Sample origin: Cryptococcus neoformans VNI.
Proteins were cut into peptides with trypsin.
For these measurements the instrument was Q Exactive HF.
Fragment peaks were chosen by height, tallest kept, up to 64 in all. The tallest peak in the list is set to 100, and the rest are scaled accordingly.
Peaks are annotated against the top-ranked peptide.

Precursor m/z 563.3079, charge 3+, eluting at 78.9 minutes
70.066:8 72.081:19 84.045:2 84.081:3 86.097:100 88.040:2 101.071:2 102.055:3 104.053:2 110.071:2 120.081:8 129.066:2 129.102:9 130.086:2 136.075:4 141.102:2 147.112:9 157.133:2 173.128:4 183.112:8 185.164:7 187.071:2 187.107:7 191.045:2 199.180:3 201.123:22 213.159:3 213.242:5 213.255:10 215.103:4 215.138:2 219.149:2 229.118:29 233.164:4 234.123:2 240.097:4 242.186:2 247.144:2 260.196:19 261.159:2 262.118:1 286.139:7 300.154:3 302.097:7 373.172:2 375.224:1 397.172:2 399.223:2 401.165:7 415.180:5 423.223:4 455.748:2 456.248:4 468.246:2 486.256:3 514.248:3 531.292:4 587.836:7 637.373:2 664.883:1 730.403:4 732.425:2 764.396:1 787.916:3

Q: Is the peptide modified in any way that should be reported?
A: The answer is no.

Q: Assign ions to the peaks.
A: {"y1 +K": 147.112, "y2 +L": 260.196, "y3 +D": 375.224, "y7": 732.425, "y10++ +SIE": 531.292, "y11++ +I": 587.836, "y12++ +V": 637.373, "y14++ +AD": 730.403, "y15++ +D": 787.916, "b2 +LD": 229.118, "b3 +A": 300.154, "b4 +D": 415.180, "b5 +V": 514.248, "y1-H2O": 129.102, "y1-NH3": 130.086, "y2-H2O": 242.186, "b4-H2O": 397.172, "a2": 201.123, "a5": 486.256, "int VI-CO": 185.164, "int DA": 187.071, "int DV-CO": 187.107, "int VI": 213.159, "int DV": 215.103, "int ADV": 286.139, "int DAD": 302.097, "int ADVI": 399.223, "int DADV": 401.165, "immonium V": 72.081, "immonium E-H2O": 84.045, "immonium K-NH3": 84.081, "immonium L/I": 86.097, "immonium D": 88.040, "immonium E": 102.055}

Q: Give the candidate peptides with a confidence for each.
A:
1. LDADVISIEASKADLK (confidence 0.99)

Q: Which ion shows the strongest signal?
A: m/z 86.097 is labelled immonium L/I, which refers to the immonium ion of leucine or isoleucine.